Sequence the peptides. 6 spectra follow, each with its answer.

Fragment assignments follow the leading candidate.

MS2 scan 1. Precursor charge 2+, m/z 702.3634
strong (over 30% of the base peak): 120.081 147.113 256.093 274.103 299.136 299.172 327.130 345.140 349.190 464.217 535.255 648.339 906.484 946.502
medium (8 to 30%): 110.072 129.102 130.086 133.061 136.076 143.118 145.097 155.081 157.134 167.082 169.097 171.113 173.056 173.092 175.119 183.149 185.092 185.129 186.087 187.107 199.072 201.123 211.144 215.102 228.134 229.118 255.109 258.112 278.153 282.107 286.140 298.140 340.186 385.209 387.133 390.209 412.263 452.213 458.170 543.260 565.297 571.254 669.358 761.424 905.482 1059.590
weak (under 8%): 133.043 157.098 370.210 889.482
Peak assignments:
147.113 → y1 +K
278.153 → y2 +M
349.190 → y3 +A
464.217 → y4 +D
535.255 → y5 +A
648.339 → y6 +I
761.424 → y7 +L
889.482 → y8 +Q
946.502 → y9 +G
1059.590 → y10 +I
173.056 → b2 +GD
274.103 → b3 +T
345.140 → b4 +A
129.102 → y1-H2O
130.086 → y1-NH3
256.093 → b3-H2O
327.130 → b4-H2O
143.118 → int. IG-CO
145.097 → int. TA-CO
155.081 → int. TA-H2O
157.134 → int. AI-CO
171.113 → int. IG
173.092 → int. TA
185.129 → int. AI
186.087 → int. GQ
299.172 → int. IGQ
370.210 → int. AIGQ
Ranking:
1. GDTAIGQLIADAMK: 0.99
Modified residues: none
Formula: C59H102N16O21S
Calculated monoisotopic mass: 1402.7126 Da

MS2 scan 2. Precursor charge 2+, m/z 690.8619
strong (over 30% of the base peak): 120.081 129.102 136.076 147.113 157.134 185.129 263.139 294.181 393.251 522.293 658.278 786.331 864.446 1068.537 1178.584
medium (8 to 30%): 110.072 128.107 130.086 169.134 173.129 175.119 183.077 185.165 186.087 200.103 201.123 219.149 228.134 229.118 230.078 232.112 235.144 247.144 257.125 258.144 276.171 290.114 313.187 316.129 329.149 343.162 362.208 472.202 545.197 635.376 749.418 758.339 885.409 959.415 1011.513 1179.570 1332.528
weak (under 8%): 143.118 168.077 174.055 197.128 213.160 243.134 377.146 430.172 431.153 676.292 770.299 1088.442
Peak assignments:
147.113 → y1 +K
294.181 → y2 +F
393.251 → y3 +V
522.293 → y4 +E
635.376 → y5 +L
749.418 → y6 +N
864.446 → y7 +N(deam)
1011.513 → y8 +F
1068.537 → y9 +G
185.129 → b2 +LA
313.187 → b3 +Q
129.102 → y1-H2O
130.086 → y1-NH3
276.171 → y2-H2O
1178.584 → y10-H2O
1179.570 → y10-NH3
157.134 → a2
186.087 → int. QG
200.103 → int. AQ
201.123 → int. EV-CO
219.149 → int. VF-CO
228.134 → int. NL
229.118 → int. EV
230.078 → int. N(deam)N
243.134 → int. LE
247.144 → int. VF
257.125 → int. AQG
343.162 → int. N(deam)NL
377.146 → int. FN(deam)N
472.202 → int. N(deam)NLE
120.081 → Imm-F
Ranking:
1. LAQGFN(deam)NLEVFK: 0.95
Modified residues: deamidation on N6
Formula: C64H97N15O19
Calculated monoisotopic mass: 1379.7085 Da

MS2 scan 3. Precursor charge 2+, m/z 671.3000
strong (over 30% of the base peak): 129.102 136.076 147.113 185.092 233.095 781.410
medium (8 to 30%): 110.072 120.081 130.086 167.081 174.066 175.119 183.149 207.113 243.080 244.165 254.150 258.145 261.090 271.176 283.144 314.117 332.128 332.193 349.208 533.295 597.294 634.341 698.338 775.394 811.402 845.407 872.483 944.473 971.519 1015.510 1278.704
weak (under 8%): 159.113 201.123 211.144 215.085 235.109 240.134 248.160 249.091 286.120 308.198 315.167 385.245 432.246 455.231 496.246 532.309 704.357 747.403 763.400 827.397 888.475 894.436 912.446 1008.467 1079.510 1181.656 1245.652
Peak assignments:
147.113 → y1 +K
248.160 → y2 +T
349.208 → y3 +T
496.246 → y4 +M(ox)
597.294 → y5 +T
698.338 → y6 +T
845.407 → y7 +F
1008.467 → y8 +Y
1079.510 → y9 +A
261.090 → b2 +EM
332.128 → b3 +A
129.102 → y1-H2O
130.086 → y1-NH3
432.246 → y4-CH4SO
533.295 → y5-CH4SO
634.341 → y6-CH4SO
781.410 → y7-CH4SO
827.397 → y7-H2O
944.473 → y8-CH4SO
1015.510 → y9-CH4SO
243.080 → b2-H2O
314.117 → b3-H2O
233.095 → a2
207.113 → int. AY-CO
235.109 → int. AY
249.091 → int. TM(ox)
120.081 → Imm-F
136.076 → Imm-Y
Ranking:
1. EMAYFTTM(ox)TTK picked at isotope +2: 0.99
Modified residues: oxidation on M8
Formula: C58H90N12O20S2
Calculated monoisotopic mass: 1338.5836 Da

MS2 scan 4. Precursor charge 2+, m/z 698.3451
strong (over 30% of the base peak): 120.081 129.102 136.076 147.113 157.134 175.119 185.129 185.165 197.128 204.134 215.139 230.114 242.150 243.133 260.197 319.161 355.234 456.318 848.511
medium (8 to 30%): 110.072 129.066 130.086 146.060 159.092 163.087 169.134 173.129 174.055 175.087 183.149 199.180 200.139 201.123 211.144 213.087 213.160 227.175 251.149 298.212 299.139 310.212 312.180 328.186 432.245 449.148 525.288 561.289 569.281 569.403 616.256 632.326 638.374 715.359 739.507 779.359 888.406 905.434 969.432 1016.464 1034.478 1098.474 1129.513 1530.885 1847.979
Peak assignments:
147.113 → y1 +K
204.134 → y2 +G
319.161 → y3 +D
432.245 → y4 +I
561.289 → y5 +E
632.326 → y6 +A
779.359 → y7 +M(ox)
969.432 → y8 +W(kyn)
1098.474 → y9 +E
185.129 → b2 +AL
298.212 → b3 +I
129.102 → y1-H2O
130.086 → y1-NH3
715.359 → y7-CH4SO
905.434 → y8-CH4SO
1034.478 → y9-CH4SO
157.134 → a2
159.092 → Imm-W
Ranking:
1. ALIEW(kyn)M(ox)AEIDGK: 0.90
Modified residues: oxidation to kynurenine on W5 and oxidation on M6
Formula: C61H98N14O21S
Calculated monoisotopic mass: 1394.6752 Da

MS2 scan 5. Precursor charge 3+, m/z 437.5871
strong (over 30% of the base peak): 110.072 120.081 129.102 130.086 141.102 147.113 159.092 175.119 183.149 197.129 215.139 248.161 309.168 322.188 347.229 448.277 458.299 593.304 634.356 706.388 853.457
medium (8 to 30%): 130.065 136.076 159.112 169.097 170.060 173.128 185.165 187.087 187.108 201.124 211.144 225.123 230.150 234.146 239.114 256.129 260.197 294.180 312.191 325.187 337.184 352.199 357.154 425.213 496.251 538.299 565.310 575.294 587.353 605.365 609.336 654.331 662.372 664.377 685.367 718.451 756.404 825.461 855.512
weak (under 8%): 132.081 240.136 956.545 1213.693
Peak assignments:
147.113 → y1 +K
248.161 → y2 +T
458.299 → y4 +PL
605.365 → y5 +F
718.451 → y6 +L
855.512 → y7 +H
1213.693 → y11
169.097 → b2 +PA
256.129 → b3 +S
593.304 → b6 +VTH
706.388 → b7 +L
853.457 → b8 +F
129.102 → y1-H2O
130.086 → y1-NH3
230.150 → y2-H2O
587.353 → y5-H2O
294.180 → y5-H2O 2+
337.184 → b4-H2O
575.294 → b6-H2O
141.102 → a2
565.310 → a6
825.461 → a8
159.112 → int. SV-CO
173.128 → int. VT-CO
183.149 → int. PL-CO
187.108 → int. SV
197.129 → int. LT-H2O
201.124 → int. VT
211.144 → int. PL
215.139 → int. LT
239.114 → int. TH
312.191 → int. PLT
352.199 → int. THL
425.213 → int. SVTH
110.072 → Imm-H
120.081 → Imm-F
Ranking:
1. PASVTHLFPLTK: 0.99
Modified residues: none
Formula: C62H99N15O16
Calculated monoisotopic mass: 1309.7394 Da

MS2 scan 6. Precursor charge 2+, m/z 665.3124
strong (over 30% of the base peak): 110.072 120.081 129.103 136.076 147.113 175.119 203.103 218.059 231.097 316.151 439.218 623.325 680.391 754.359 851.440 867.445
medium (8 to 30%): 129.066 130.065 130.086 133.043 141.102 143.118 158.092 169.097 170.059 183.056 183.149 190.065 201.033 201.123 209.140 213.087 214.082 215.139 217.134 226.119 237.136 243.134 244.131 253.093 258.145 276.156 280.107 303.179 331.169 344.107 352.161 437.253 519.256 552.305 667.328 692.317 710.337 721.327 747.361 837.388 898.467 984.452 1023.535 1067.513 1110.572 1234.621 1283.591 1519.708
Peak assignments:
147.113 → y1 +K
276.156 → y2 +E
439.218 → y3 +Y
552.305 → y4 +L
667.328 → y5 +D
754.359 → y6 +S
867.445 → y7 +I
1023.535 → y9 +GV
1110.572 → y10 +S
218.059 → b2 +GC(cam)
129.103 → y1-H2O
130.086 → y1-NH3
258.145 → y2-H2O
344.107 → b4-H2O
190.065 → a2
226.119 → int. SGV-H2O
244.131 → int. SGV
316.151 → int. ISD
133.043 → Imm-C(cam)
136.076 → Imm-Y
Ranking:
1. GC(cam)SGVISDLYEK picked at isotope +2: 0.90
Modified residues: carbamidomethylation on C2
Formula: C56H90N14O21S
Calculated monoisotopic mass: 1326.6126 Da

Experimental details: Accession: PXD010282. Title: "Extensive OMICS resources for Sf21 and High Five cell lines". The study covers Spodoptera frugiperda and Trichoplusia ni. Digest: trypsin. Note that fragments of known charge are reported as if singly charged.